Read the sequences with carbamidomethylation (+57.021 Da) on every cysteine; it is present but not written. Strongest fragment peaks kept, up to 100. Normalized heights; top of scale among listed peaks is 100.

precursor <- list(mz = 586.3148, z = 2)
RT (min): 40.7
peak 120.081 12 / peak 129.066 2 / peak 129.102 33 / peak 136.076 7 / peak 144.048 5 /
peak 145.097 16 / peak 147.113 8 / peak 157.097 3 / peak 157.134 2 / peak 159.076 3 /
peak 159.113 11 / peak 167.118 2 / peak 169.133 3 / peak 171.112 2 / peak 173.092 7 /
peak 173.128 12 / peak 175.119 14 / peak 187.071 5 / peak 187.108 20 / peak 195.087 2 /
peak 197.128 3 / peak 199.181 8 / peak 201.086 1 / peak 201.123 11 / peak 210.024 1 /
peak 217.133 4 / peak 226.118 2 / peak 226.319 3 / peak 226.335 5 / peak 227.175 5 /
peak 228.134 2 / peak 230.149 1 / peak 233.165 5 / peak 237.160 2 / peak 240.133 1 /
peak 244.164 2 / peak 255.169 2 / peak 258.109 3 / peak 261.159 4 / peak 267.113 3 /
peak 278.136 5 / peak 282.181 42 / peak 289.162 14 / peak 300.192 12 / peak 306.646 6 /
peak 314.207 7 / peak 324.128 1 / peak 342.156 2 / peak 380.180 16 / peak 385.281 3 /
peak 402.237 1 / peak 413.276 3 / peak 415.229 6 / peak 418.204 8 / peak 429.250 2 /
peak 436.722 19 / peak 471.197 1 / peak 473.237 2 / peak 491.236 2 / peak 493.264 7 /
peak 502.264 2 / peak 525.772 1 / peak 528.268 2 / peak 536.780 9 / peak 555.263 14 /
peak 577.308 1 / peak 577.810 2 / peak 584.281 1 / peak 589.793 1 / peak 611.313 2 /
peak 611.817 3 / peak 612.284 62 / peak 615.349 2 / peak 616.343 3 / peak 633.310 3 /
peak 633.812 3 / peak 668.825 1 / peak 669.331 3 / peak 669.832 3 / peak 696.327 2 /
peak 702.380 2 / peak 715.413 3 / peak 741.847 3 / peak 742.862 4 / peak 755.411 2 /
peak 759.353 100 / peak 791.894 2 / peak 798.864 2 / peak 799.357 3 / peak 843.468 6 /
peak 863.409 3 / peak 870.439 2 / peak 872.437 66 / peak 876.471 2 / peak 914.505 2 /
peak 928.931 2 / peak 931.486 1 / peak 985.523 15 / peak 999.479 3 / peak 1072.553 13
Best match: VSILFGHENR
Assignment confidence: secure
Other possibilities: none
Modified residues: none | Error: +0.4 ppm | Matched intensity: 70% | Bond coverage: 9 of 9 | Protein: Guanine nucleotide-binding protein subunit beta-5 (Gnb5, P62882) | Location: 318-327 | Measured neutral mass: 1170.615 Da | Residues whose order the peaks leave open: none
Explained peaks: imm(F) 120.081, a2 159.113, internal SI-28 173.128, y1 175.119, b2 187.108, internal GH 195.087, internal IL-28 199.181, internal SI 201.123, internal IL 227.175, internal LF-28 233.165, internal LF 261.159, b3-18 282.181, y2 289.162, b3 300.192, y5(2+) 306.646, internal SIL 314.207, internal GHE 324.128, internal FGH 342.156, y6(2+) 380.180, a4 385.281, b4 413.276, y3 418.204, y7(2+) 436.722, internal FGHE 471.197, y8(2+) 493.264, y9-17(2+) 528.268, y9(2+) 536.780, y4 555.263, parent-18(2+) 577.308, y5 612.284, y6 759.353, y7 872.437, y8 985.523, y9 1072.553
Looks chimeric with: GEAAGAVQELAR (2+, m/z 586.31): b2 187.071, b3 258.109, y5 616.343, y6 715.413, y8 843.468, y9 914.505

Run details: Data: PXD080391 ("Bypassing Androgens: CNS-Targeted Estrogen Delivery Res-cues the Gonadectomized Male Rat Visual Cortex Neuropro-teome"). Sample species: Rattus norvegicus. Recorded for this sample: strain: Brown Norway; material: visual cortex. Protease for the digest: trypsin. The measurements were made on Orbitrap Exploris 480.